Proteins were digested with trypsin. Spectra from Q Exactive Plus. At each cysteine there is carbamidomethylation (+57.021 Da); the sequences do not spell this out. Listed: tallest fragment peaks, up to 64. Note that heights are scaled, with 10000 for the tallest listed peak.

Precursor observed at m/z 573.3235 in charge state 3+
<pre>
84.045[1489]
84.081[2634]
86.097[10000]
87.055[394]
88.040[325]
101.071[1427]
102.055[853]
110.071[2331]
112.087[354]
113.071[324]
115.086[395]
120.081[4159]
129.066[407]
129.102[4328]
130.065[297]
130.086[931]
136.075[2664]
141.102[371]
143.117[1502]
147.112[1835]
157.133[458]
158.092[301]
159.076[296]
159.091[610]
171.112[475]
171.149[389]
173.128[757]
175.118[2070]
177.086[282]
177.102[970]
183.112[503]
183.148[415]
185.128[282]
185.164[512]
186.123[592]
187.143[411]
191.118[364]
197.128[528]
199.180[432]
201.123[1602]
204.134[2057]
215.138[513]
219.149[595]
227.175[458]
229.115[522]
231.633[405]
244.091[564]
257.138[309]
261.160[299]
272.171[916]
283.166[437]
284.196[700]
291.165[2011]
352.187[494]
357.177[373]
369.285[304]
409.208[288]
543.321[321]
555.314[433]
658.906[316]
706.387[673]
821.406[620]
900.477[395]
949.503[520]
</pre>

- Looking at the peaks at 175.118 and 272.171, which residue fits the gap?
  Taking the difference yields 97.053, in agreement with proline (P), residue mass 97.053.

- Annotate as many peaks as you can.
  84.045 = Q-NH3 immonium, 84.081 = K-NH3 immonium, 86.097 = L/I immonium, 88.040 = D immonium, 101.071 = Q immonium, 112.087 = R-NH3 immonium, 136.075 = Y immonium, 158.092 = y1-NH3, 175.118 = y1, 186.123 = y3++, 201.123 = a2, 229.115 = b2, 272.171 = y2, 357.177 = b3, 543.321 = y5, 706.387 = y6, 821.406 = y7, 949.503 = y8

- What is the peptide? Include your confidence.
  1) LDQLSIVKDYATVPR	secure